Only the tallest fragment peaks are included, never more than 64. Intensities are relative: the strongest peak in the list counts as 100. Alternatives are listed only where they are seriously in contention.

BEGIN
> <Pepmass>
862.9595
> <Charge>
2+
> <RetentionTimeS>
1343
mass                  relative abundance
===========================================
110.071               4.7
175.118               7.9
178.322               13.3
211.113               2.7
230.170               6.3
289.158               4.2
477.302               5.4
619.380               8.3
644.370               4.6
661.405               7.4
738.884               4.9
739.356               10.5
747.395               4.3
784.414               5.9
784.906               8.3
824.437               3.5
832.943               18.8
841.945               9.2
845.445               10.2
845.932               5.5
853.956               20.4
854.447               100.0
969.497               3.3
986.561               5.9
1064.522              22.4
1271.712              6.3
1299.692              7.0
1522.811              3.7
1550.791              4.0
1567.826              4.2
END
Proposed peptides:
1. (tmt)-AGFRPVEAGGQHGGR (confidence 0.90)
PTMs: a TMT 6/10/11-plex tag on the N-terminus | Molecular formula: C71[13C]4H118N25[15N]O21 | Calculated monoisotopic mass: 1723.9069 Da | Precursor error: -1.4 ppm | Neutral mass: 1723.904 Da
Fragment matches:
110.071,H immonium
175.118,y1
230.170,tag ion
289.158,y3
477.302,a3
644.370,b4-NH3
661.405,b4
738.884,b13-NH3++
739.356,y8
747.395,b13++
853.956,p-H2O++
854.447,p-NH3++
986.561,b7
1064.522,y11
1299.692,b11
1522.811,a14
1550.791,b14

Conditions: Sample source (organism): Homo sapiens. Recorded for this sample: material: cultured cells. The protease here was trypsin. Run on Orbitrap Fusion Lumos, fragmented with HCD.